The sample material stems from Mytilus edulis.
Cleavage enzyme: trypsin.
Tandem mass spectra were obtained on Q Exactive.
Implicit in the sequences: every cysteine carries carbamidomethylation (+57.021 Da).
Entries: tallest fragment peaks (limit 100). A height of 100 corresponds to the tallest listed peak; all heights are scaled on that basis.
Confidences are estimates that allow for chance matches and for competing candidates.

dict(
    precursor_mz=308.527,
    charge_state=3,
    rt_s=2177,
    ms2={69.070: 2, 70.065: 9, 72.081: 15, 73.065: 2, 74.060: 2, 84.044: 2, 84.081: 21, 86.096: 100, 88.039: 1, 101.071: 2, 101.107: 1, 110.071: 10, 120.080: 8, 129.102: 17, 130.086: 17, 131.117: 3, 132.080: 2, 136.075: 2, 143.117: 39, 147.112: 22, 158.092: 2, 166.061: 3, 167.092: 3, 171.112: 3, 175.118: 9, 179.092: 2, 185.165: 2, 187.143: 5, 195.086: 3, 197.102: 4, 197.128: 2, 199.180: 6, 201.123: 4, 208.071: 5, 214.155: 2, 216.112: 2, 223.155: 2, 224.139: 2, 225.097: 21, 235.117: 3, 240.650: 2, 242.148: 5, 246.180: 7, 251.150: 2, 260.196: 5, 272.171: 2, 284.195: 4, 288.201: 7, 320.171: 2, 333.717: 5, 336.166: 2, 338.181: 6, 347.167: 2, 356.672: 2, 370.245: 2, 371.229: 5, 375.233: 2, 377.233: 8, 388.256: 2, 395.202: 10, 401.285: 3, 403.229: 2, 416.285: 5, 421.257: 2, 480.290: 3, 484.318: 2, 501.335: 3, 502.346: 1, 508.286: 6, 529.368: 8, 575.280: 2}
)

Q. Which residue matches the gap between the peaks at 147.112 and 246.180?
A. Difference 99.068, in line with valine (V) (residue mass 99.068).

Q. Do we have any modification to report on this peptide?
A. No modifications to list.

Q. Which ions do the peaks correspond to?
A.
imm V 72.081
y_1^2+ 74.060
imm K-NH3 84.081
imm L/I 86.096
imm K 101.107
imm H 110.071
y_1-H2O 129.102
y_1-NH3 130.086
a_2 143.117
y_1 147.112
b_2 171.112
int SH-CO 197.102
int LS 201.123
int HI-CO 223.155
int SH 225.097
y_2 246.180
int HI 251.150
int IGI 284.195
int LSH-H2O 320.171
y_6^2+ 333.717
int LSH 338.181
y_7^2+ 377.233
b_4 395.202
y_4 416.285
int HIGI 421.257
a_5 480.290
b_5 508.286
y_5 529.368

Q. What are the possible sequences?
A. GLSHIGIVK
How sure: confident
Also possible: none

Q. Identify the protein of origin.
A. lysophospholipase (MEDL_19568, A0A8S3REG6), residues 369 to 377.

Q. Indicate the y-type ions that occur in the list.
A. y1, y2, y4, y5, y6 and y7.